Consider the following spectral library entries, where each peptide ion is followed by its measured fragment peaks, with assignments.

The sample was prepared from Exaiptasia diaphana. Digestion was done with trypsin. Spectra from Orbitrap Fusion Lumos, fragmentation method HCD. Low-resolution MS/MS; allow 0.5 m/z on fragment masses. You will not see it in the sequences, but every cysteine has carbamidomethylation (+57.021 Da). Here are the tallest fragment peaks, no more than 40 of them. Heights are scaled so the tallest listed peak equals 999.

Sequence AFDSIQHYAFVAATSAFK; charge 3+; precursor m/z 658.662
peak_mz 120.1, height 999, label Imm-F
peak_mz 129.1, height 195, label y1-H2O
peak_mz 130.2, height 174
peak_mz 136.1, height 193, label Imm-Y
peak_mz 143.1, height 149
peak_mz 144.2, height 218
peak_mz 147.1, height 215, label y1
peak_mz 159.1, height 166
peak_mz 191.1, height 635, label a2
peak_mz 219.2, height 286, label b2
peak_mz 226.1, height 152
peak_mz 244.1, height 204
peak_mz 257.2, height 509
peak_mz 294.2, height 159, label y2
peak_mz 373.3, height 188
peak_mz 553.4, height 208, label y5
peak_mz 581.4, height 164
peak_mz 592.2, height 187
peak_mz 601.4, height 172
peak_mz 602.5, height 173
peak_mz 624.4, height 257, label y6
peak_mz 641.5, height 236
peak_mz 642.5, height 220
peak_mz 695.4, height 529, label y7
peak_mz 696.3, height 228, label y7 isotope
peak_mz 700.4, height 171
peak_mz 712.6, height 175
peak_mz 787.4, height 155
peak_mz 794.4, height 189, label y8
peak_mz 859.3, height 223
peak_mz 878.8, height 284, label y16 2+
peak_mz 879.5, height 173
peak_mz 902.5, height 266
peak_mz 903.5, height 203
peak_mz 972.5, height 192
peak_mz 1012.6, height 193, label y10
peak_mz 1033.6, height 589, label b9
peak_mz 1034.5, height 409, label b9 isotope
peak_mz 1175.7, height 186, label y11
peak_mz 1180.6, height 190, label b10
Confidence in the match: 0.99

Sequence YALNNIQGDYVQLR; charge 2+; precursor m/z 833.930
peak_mz 120.1, height 183
peak_mz 129.1, height 246
peak_mz 136.1, height 327
peak_mz 159.1, height 88
peak_mz 175.1, height 174, label y1
peak_mz 185.2, height 86
peak_mz 187.2, height 91
peak_mz 200.2, height 89
peak_mz 207.2, height 145, label a2
peak_mz 228.2, height 138
peak_mz 229.2, height 192
peak_mz 233.2, height 95
peak_mz 235.2, height 304, label b2
peak_mz 288.2, height 86, label y2
peak_mz 342.2, height 157
peak_mz 416.3, height 156, label y3
peak_mz 417.3, height 102
peak_mz 462.3, height 96, label b4
peak_mz 515.3, height 190, label y4
peak_mz 531.3, height 100
peak_mz 542.2, height 110
peak_mz 559.2, height 130, label b5-NH3
peak_mz 628.3, height 116
peak_mz 644.4, height 112
peak_mz 678.5, height 318, label y5
peak_mz 679.5, height 106, label y5 isotope
peak_mz 793.5, height 140, label y6
peak_mz 850.5, height 645, label y7
peak_mz 851.5, height 181, label y7 isotope
peak_mz 960.6, height 98, label y8-H2O
peak_mz 961.6, height 210, label y8-NH3 or a9
peak_mz 962.6, height 108
peak_mz 978.6, height 999, label y8
peak_mz 979.6, height 382, label y8 isotope
peak_mz 1091.7, height 288, label y9
peak_mz 1092.6, height 128, label y9 isotope
peak_mz 1205.7, height 228, label y10
peak_mz 1206.7, height 136, label y10 isotope
peak_mz 1319.7, height 158, label y11
peak_mz 1320.8, height 97, label y11 isotope
Confidence in the match: 0.99

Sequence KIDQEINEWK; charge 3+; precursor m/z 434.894
peak_mz 120.1, height 971
peak_mz 129.1, height 999
peak_mz 130.1, height 534
peak_mz 131.2, height 323
peak_mz 136.0, height 467
peak_mz 141.0, height 524
peak_mz 147.1, height 385, label y1
peak_mz 159.0, height 918, label Imm-W
peak_mz 175.2, height 757
peak_mz 187.1, height 444
peak_mz 215.2, height 242
peak_mz 225.2, height 254, label b2-NH3
peak_mz 231.2, height 225
peak_mz 235.1, height 222
peak_mz 242.2, height 683, label b2
peak_mz 244.1, height 266
peak_mz 258.1, height 257
peak_mz 288.2, height 257
peak_mz 316.1, height 238, label y2-NH3
peak_mz 333.2, height 661, label y2
peak_mz 357.4, height 373, label b3
peak_mz 417.3, height 274
peak_mz 421.3, height 377, label b7 2+
peak_mz 422.3, height 224
peak_mz 430.4, height 233
peak_mz 440.2, height 310
peak_mz 468.3, height 222, label b4-NH3
peak_mz 485.5, height 295
peak_mz 492.3, height 466
peak_mz 493.3, height 285
peak_mz 559.3, height 228, label y4-NH3
peak_mz 569.3, height 226
peak_mz 576.3, height 679, label y4
peak_mz 586.4, height 369
peak_mz 596.4, height 253, label b5-H2O
peak_mz 597.3, height 224
peak_mz 614.4, height 311, label b5
peak_mz 621.4, height 333
peak_mz 768.4, height 608
peak_mz 769.4, height 225
Confidence in the match: 0.99

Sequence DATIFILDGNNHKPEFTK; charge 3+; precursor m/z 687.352
peak_mz 120.1, height 556, label Imm-F
peak_mz 129.1, height 725, label y1-H2O
peak_mz 130.2, height 266
peak_mz 136.1, height 463
peak_mz 147.1, height 321, label y1
peak_mz 159.1, height 506, label a2
peak_mz 175.2, height 267
peak_mz 177.1, height 380
peak_mz 187.1, height 757, label b2
peak_mz 199.2, height 310
peak_mz 215.2, height 318
peak_mz 227.2, height 307
peak_mz 233.2, height 450
peak_mz 261.1, height 413
peak_mz 270.1, height 624, label b3-H2O
peak_mz 288.2, height 785, label b3
peak_mz 383.2, height 273, label b4-H2O
peak_mz 551.1, height 334
peak_mz 571.4, height 460
peak_mz 586.4, height 460, label y10 2+
peak_mz 587.2, height 259
peak_mz 621.4, height 597, label y5
peak_mz 622.5, height 254, label y5 isotope
peak_mz 643.7, height 358
peak_mz 644.5, height 350
peak_mz 664.1, height 285
peak_mz 670.5, height 372
peak_mz 700.4, height 436, label y12 2+
peak_mz 701.1, height 392
peak_mz 749.5, height 333, label y6
peak_mz 757.1, height 738, label y13 2+
peak_mz 758.1, height 304
peak_mz 772.5, height 320
peak_mz 773.5, height 266
peak_mz 822.6, height 278
peak_mz 830.7, height 999, label y14 2+
peak_mz 831.7, height 322
peak_mz 887.3, height 260, label y15 2+
peak_mz 1041.7, height 466
peak_mz 1042.7, height 266
Confidence in the match: 0.99